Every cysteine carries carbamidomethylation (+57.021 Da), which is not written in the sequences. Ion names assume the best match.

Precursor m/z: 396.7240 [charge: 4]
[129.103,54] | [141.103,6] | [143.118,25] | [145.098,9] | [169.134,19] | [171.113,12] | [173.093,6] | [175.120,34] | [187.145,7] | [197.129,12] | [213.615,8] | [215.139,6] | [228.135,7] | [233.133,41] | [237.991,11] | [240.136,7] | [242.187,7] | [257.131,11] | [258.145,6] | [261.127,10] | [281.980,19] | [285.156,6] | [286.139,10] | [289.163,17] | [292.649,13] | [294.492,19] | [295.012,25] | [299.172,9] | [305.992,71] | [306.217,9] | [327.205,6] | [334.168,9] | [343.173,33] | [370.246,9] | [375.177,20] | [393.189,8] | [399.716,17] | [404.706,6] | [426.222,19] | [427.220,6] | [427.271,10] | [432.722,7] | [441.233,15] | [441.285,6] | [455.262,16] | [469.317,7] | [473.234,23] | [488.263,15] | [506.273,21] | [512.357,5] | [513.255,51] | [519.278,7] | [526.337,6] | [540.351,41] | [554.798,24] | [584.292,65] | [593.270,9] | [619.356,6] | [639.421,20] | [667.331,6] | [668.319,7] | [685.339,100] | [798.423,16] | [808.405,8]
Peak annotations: [(143.118, "internal-AV-CO"), (145.098, "internal-TA-CO"), (171.113, "internal-AV"), (173.093, "internal-TA"), (175.120, "y1"), (187.145, "internal-IT-CO"), (197.129, "internal-IT-H2O"), (213.615, "y3^2"), (215.139, "internal-IT"), (228.135, "internal-VAG"), (233.133, "internal-M[Oxidation]I-CO"), (242.187, "b2"), (257.131, "y4^2"), (261.127, "internal-M[Oxidation]I"), (289.163, "y2"), (292.649, "y5^2"), (299.172, "internal-AVAG"), (327.205, "internal-VAGV"), (334.168, "y6-H2O^2"), (343.173, "y6^2"), (370.246, "internal-KAVA"), (399.716, "y7^2"), (426.222, "y3"), (441.233, "y8-CH4SO^2"), (473.234, "y8^2"), (512.357, "a6"), (513.255, "y4"), (540.351, "b6"), (584.292, "y5"), (639.421, "b7"), (667.331, "y6-H2O"), (668.319, "y6-NH3"), (685.339, "y6"), (798.423, "y7")]
Top candidate: LKAVAGVM[Oxidation]ITASHNR, 0.99
Modifications: oxidation on M8; Calculated mass: 1582.8613 Da; Precursor mass error: +3.5 ppm; Share of listed intensity explained: 61%; Bond coverage: 10 of 14; Taxon: Homo sapiens; Precursor neutral mass: 1582.867 Da; Order not shown by the fragments: L1-K2, A3-G6

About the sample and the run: Organism(s): Homo sapiens. The protein sample was treated with trypsin for digestion. Fragmentation = HCD.